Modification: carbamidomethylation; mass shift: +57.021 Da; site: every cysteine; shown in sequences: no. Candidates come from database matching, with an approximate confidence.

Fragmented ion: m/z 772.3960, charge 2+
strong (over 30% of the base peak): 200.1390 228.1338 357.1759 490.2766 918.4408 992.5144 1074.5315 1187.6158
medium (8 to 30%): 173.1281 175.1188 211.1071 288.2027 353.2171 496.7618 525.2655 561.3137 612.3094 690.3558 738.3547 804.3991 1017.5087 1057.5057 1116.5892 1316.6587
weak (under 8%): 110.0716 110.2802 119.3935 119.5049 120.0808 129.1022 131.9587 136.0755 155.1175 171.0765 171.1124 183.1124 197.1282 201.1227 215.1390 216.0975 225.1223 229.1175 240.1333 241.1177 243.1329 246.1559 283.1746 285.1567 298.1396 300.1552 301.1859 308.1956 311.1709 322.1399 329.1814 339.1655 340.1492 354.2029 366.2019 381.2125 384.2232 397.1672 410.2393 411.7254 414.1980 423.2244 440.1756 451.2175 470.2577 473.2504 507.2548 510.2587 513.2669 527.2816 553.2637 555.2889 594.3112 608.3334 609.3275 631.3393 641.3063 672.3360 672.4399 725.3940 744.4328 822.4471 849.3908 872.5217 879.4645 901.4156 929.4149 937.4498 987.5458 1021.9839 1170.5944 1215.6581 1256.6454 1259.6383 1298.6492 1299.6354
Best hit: NLEIGVNNEAPFAR, very strong
Modified residues: none
Precursor error: -1.0 ppm
Matched intensity: 65%
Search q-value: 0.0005
Protein: Desmocollin-3 (DSC3, Q14574)
Residues: 432-445
Organism: Homo sapiens
Peptide ends: one end was not made by the enzyme
Fragment assignments: 175.1188 is y1 | 246.1559 is y2 | 490.2766 is y4 | 561.3137 is y5 | 690.3558 is y6 | 804.3991 is y7 | 918.4408 is y8 | 1017.5087 is y9 | 1074.5315 is y10 | 1187.6158 is y11 | 594.3112 is y11^2 | 1316.6587 is y12 | 228.1338 is b2 | 357.1759 is b3 | 470.2577 is b4 | 527.2816 is b5 | 473.2504 is y4-NH3 | 901.4156 is y8-NH3 | 1057.5057 is y10-NH3 | 1170.5944 is y11-NH3 | 1299.6354 is y12-NH3 | 211.1071 is b2-NH3 | 339.1655 is b3-H2O | 340.1492 is b3-NH3 | 510.2587 is b5-NH3 | 608.3334 is b6-H2O | 609.3275 is b6-NH3 | 200.1390 is a2 | 329.1814 is a3 | 171.1124 is internal IG | 215.1390 is internal LE-CO | 225.1223 is internal LE-H2O | 243.1329 is internal LE | 298.1396 is internal EAP | 300.1552 is internal EIG | 384.2232 is internal IGVN | 120.0808 is Imm-F

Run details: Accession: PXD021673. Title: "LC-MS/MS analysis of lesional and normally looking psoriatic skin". The origin of the sample is Homo sapiens. The sample: material: healthy skin; clinical group: healthy volunteer. Enzyme: trypsin. Note that the data were acquired on Q Exactive with HCD fragmentation.